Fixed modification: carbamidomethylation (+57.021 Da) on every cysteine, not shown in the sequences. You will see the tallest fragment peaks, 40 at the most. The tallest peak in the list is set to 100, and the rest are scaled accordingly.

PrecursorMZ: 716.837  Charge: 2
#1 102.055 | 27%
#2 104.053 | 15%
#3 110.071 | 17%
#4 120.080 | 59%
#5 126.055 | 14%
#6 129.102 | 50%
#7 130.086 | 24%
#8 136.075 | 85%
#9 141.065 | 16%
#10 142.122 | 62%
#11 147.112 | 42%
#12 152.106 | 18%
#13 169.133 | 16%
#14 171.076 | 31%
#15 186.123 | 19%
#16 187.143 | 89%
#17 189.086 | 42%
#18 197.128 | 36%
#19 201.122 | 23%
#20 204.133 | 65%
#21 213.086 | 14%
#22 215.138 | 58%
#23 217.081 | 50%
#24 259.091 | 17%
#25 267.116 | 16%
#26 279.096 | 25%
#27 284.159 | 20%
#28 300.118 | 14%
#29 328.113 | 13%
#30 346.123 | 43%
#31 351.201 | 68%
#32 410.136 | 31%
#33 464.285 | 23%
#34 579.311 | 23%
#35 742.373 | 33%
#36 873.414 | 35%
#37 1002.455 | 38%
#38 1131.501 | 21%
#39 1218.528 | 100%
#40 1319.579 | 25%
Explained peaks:
102.055,immonium E
104.053,immonium M
120.080,immonium F
129.102,y1-18
130.086,y1-17
136.075,immonium Y
147.112,y1
171.076,int TS-18
186.123,y2-18
187.143,a2
189.086,int TS
197.128,b2-18
204.133,y2
215.138,b2
217.081,int SE
259.091,int EE
279.096,int YD
284.159,b3-18
328.113,int SEE-18
346.123,int SEE
351.201,y3
410.136,int MYD
464.285,y4
579.311,y5
742.373,y6
873.414,y7
1002.455,y8
1131.501,y9
1218.528,y10
1319.579,y11
Potential peptides:
* ITSEEMYDIFGK | high, 99%
Modified residues: none | Bond coverage: 11 of 11 | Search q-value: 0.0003 | Precursor neutral mass: 1431.659 Da | Residues the ladder does not order: none

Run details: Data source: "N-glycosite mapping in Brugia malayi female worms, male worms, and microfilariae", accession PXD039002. Origin (species): Brugia malayi. The sample: material: microfilariae; time: microfilariae; treatment: PNGase F deglycosylation in 18O water; extract: total tryptic peptides (no enrichment). Digestion of the proteins employed trypsin. Fragmentation was carried out by HCD, with Q Exactive as the instrument.